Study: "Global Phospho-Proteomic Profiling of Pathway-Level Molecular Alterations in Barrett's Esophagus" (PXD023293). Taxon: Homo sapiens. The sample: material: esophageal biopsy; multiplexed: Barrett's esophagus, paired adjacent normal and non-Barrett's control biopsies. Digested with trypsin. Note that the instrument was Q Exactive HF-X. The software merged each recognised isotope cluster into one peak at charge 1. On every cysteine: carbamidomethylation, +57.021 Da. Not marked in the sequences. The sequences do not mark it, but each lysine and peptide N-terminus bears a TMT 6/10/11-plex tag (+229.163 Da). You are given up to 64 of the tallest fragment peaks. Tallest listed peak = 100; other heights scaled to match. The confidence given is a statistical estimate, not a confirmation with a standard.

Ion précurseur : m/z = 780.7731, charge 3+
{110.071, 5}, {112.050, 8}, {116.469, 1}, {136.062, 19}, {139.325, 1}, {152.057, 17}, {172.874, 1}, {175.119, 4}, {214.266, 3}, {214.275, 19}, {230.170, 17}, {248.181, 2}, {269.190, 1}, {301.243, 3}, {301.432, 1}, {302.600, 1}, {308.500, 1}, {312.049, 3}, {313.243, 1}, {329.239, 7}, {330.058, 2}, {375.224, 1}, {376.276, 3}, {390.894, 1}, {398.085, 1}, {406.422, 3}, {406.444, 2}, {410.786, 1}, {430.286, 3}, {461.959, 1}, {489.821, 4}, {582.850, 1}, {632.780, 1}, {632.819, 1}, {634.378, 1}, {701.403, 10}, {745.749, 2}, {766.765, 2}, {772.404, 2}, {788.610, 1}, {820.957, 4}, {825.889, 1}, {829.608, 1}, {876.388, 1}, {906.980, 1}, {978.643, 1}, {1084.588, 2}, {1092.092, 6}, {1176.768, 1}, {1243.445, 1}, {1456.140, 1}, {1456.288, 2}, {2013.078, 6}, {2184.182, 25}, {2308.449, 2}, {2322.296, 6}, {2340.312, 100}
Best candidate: VTVGDITCTGEGTSKK (confidence 90%)
Formula: C91[13C]12H177N22[15N]3O33S; Error: -0.0 ppm; Cleavages seen: 7 of 15; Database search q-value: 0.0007; Protein match: Interferon-inducible double-stranded RNA-dependent protein kinase activator A (PRKRA, O75569); Observed mass: 2339.297 Da; Order not fixed by the main ion series: V3-D5, I6-T9, G10-E11, G12-T13, S14-K15
Labelled peaks: {"230.170": "cleaved tag", "301.243": "a1", "329.239": "b1", "376.276": "y1", "410.786": "y3++", "430.286": "b2", "489.821": "y5++", "582.850": "y7++", "701.403": "b5", "978.643": "y5", "2340.312": "p"}